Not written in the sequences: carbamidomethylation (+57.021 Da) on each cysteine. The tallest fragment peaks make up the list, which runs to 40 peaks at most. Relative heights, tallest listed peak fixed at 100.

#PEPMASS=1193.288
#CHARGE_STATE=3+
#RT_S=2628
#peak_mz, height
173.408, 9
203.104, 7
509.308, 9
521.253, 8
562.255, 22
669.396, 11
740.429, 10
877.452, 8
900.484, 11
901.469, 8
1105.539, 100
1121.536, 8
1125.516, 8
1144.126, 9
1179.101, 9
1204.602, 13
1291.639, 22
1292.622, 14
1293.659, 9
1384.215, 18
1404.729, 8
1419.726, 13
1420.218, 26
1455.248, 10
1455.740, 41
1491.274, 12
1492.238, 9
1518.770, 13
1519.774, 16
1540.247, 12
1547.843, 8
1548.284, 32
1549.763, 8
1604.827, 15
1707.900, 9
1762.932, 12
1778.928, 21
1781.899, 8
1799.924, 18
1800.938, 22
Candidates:
* AVSLLNAAAGNGIAHTM[Oxidation]VAPALNLSVPMWGLSGTEK [high, 90%]
Formula: C157H257N43O48S2 | Source protein: Uncharacterized protein (FEAC_24950, A0A0D8FU75) | Location: 127-162 | Species: Ferrimicrobium acidiphilum | Measured neutral mass: 3576.842 Da
Fragment ions: y5 = 521.253; y8 = 877.452; y10 = 1105.539; y11 = 1204.602; y12 = 1291.639; y13 = 1404.729; y14 = 1518.770; y17 = 1799.924; y17++ = 900.484; y27++ = 1384.215; y28++ = 1419.726; y29++ = 1455.248; b7 = 669.396; b8 = 740.429; b18 = 1707.900; b19 = 1778.928; b24++ = 1144.126; y17-H2O = 1781.899; b25-NH3++ = 1179.101; internal-PALNL = 509.308; y28++ 13C = 1420.218; y14 13C = 1519.774; y17 13C = 1800.938

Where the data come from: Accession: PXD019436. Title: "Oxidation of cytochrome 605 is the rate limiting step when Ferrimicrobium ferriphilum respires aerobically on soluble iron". Source species: Ferrimicrobium acidiphilum DSM 19497. Recorded for this sample: strain: DSM 19497; material: cells. Proteins were digested with trypsin. Fragmentation was carried out by HCD, with Orbitrap Fusion as the instrument.